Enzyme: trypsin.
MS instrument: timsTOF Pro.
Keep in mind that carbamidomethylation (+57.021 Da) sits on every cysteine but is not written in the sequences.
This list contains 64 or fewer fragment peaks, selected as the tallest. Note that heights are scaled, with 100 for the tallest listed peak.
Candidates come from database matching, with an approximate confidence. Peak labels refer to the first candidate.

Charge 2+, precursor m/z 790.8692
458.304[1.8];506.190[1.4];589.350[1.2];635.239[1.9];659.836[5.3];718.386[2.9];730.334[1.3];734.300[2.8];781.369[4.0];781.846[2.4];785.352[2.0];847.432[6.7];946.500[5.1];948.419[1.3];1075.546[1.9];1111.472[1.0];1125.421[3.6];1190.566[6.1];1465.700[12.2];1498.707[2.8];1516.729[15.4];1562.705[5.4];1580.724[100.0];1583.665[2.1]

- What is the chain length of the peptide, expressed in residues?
  13 residues long.

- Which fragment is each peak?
  y4+ at 458.304, b4+ at 506.190, y5+ at 589.350, b5+ at 635.239, y11++ at 659.836, y6+ at 718.386, b6+ at 734.300, y7+ at 847.432, y8+ at 946.500, y9+ at 1075.546, y10+ at 1190.566, y12+ at 1465.700, prec+ at 1580.724

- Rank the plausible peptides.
  DM(ox)KDEVEEMVLAR (confidence 99%)

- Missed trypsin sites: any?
  missed=1; after K3.

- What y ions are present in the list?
  y4, y5, y6, y7, y8, y9, y10, y11 and y12.

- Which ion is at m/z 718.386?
  The identity of the m/z 718.386 peak is y6+: the last 6 residues (EMVLAR), charge 1+.

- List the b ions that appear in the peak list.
  b4, b5 and b6.